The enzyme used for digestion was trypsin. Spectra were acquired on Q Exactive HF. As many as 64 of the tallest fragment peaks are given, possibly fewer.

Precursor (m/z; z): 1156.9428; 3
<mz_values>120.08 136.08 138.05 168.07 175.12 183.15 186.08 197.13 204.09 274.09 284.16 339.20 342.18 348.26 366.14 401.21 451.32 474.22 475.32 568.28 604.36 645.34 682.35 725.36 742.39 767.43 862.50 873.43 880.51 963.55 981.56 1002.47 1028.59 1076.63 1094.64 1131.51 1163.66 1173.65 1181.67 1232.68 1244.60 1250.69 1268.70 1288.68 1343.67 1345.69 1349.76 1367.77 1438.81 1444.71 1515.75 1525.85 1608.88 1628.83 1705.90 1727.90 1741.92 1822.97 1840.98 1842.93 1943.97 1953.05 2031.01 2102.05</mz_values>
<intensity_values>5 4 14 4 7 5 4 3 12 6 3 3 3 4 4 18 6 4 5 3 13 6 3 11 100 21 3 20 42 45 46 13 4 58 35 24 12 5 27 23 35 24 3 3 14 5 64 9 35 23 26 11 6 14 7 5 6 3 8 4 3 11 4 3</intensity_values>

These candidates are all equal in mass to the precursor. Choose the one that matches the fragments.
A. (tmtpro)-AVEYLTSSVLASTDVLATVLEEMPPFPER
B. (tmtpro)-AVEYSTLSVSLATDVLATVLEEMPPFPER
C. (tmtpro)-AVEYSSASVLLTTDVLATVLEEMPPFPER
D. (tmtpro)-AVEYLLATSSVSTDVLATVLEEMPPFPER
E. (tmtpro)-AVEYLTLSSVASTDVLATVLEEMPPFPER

Candidate E.

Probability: 0.99
Fragment annotation: imm. F 120.08; imm. Y 136.08; y1 175.12; internal PPF 342.18; a1 348.26; y3 401.21; b2 475.32; internal PPFPE 568.28; b3 604.36; y5 645.34; y6-NH3 725.36; y6 742.39; b4 767.43; b5-H2O 862.50; y7 873.43; b5 880.51; b6-H2O 963.55; b6 981.56; y8 1002.47; b7-H2O 1076.63; b7 1094.64; y9 1131.51; b8-H2O 1163.66; b8 1181.67; y10 1244.60; b9-H2O 1250.69; b9 1268.70; y11 1343.67; b10-H2O 1349.76; b10 1367.77; b11 1438.81; y12 1444.71; y13 1515.75; b12 1525.85; b13-H2O 1608.88; y14 1628.83; y15 1727.90; b14 1741.92; b15-H2O 1822.97; b15 1840.98; y16 1842.93; y17 1943.97; y18 2031.01; y19 2102.05